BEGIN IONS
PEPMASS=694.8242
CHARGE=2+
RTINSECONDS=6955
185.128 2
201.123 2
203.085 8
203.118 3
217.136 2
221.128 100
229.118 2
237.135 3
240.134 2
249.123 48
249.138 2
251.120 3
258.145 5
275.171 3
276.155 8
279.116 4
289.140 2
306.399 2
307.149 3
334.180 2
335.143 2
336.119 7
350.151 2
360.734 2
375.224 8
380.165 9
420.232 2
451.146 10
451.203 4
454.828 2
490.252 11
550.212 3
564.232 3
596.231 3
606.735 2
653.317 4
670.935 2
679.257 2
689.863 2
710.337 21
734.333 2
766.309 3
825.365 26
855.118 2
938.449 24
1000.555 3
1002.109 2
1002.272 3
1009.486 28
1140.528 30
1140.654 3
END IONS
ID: TFMALDGYDVEK 99%
Formula: C62H93N13O21S; Calculated mass: 1387.6330 Da; Mass error: +0.6 ppm; Share of listed intensity explained: 84%; Protein: DsrF protein (dsrF, Q8KE36); Location: 70-81; Protein's organism: Chlorobaculum tepidum; Order taken from the database: T1-F2, E11-K12
Interpreted peaks:
- 185.128: internal-AL
- 201.123: internal-LD-CO
- 203.085: internal-MA
- 221.128: a2
- 229.118: internal-LD
- 249.123: b2
- 251.120: internal-FM-CO
- 258.145: y2-H2O
- 276.155: y2
- 279.116: internal-FM
- 336.119: internal-DGY
- 350.151: internal-FMA
- 375.224: y3
- 380.165: b3
- 451.146: internal-DGYD
- 451.203: b4
- 490.252: y4
- 653.317: y5
- 710.337: y6
- 825.365: y7
- 938.449: y8
- 1009.486: y9
- 1140.528: y10

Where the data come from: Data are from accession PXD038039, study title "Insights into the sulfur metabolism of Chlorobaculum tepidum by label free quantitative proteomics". Sample species: Chlorobaculum tepidum TLS. Experimental condition: material: whole cell lysate; time: 20 hours post incubation. The protein sample was treated with trypsin for digestion. Fragmented by HCD.